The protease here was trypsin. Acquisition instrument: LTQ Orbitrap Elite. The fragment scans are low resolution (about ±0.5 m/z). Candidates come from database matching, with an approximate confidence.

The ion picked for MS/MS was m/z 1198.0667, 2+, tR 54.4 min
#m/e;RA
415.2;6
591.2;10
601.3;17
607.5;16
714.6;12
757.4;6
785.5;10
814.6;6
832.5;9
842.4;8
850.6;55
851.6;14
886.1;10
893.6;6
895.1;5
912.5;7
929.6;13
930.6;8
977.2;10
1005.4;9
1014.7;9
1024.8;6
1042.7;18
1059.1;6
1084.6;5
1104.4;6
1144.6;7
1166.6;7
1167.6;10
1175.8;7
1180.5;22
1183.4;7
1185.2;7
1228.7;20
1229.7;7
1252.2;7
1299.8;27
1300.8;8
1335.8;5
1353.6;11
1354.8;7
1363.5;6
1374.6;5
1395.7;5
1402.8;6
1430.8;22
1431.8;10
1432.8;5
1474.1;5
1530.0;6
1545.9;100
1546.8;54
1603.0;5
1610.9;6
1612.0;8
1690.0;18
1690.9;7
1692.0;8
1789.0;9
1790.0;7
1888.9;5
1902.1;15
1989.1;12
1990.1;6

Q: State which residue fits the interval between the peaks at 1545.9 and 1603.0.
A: The gap is 57.1, which matches glycine (G), residue mass 57.0.

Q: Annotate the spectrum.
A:
- y5, 607.5
- y8 +GGE, 850.6
- y11 +AMD, 1167.6
- y12 +W, 1353.6
- y15 +GSL, 1610.9
- b3 +REE, 415.2
- b5 +GE, 601.3
- b6 +I, 714.6
- b7 +A, 785.5
- b9 +GS, 929.6
- b10 +L, 1042.7
- b11 +W, 1228.7
- b12 +A, 1299.8
- b13 +M, 1430.8
- b14 +D, 1545.9
- b15 +G, 1603.0
- b17 +GE, 1789.0
- b17^2, 895.1
- b18 +L, 1902.1
- b19 +S, 1989.1
- y12-18, 1335.8
- b9-17, 912.5
- b17-18^2, 886.1
- a7, 757.4
- a8, 814.6
- a10, 1014.7
- a13, 1402.8
- y8-18 or y16-18^2, 832.5
- y8+i, 851.6
- b9+i, 930.6
- b11+i, 1229.7
- b12+i, 1300.8
- b13+i, 1431.8
- b14+i, 1546.8
- b17+i, 1790.0
- b19+i, 1990.1

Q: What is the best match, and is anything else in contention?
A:
#1 REEGEIAGSLWAMDGGELSYPK, probability 0.99

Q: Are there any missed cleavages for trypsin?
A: Missed after R1; count 1.

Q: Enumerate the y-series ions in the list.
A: y5, y8, y11, y12 and y15.

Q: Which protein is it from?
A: PROP1-like PPR domain-containing protein (TB927.1.2990, Q4GYS4), residues 751 to 772.

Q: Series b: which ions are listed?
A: b3, b5, b6, b7, b9, b10, b11, b12, b13, b14, b15, b17, b18 and b19.